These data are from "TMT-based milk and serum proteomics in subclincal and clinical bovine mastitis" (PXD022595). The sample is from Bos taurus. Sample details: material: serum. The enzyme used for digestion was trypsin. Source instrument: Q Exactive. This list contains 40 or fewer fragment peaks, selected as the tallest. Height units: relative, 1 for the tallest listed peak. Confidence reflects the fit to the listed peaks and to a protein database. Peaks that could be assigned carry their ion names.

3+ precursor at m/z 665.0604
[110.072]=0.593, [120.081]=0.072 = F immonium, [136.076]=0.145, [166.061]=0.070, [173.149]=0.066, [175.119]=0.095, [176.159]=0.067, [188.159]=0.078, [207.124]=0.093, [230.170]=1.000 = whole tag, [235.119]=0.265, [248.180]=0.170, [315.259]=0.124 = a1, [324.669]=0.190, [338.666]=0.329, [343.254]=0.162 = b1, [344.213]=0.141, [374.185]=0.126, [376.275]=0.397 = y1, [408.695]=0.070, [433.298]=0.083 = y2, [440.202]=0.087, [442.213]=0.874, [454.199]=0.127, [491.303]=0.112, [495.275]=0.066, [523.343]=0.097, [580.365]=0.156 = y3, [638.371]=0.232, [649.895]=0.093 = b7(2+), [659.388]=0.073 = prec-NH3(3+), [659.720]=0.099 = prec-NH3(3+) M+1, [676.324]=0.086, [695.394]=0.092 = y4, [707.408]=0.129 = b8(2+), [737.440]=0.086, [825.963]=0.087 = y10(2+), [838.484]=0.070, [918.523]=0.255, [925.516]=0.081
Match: [+229.1629]-ILNK[+229.1629]QQDDFGK[+229.1629]
P(correct): 0.99
Modified residues: a TMT 6/10/11-plex tag on the N-terminus, a TMT 6/10/11-plex tag on K4 and a TMT 6/10/11-plex tag on K11 | Elemental formula: C81[13C]12H152N19[15N]3O25 | Cleavages seen: 5 of 10 | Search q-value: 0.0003 | Measured neutral mass: 1992.159 Da | Stretches of unproven order: L2-D7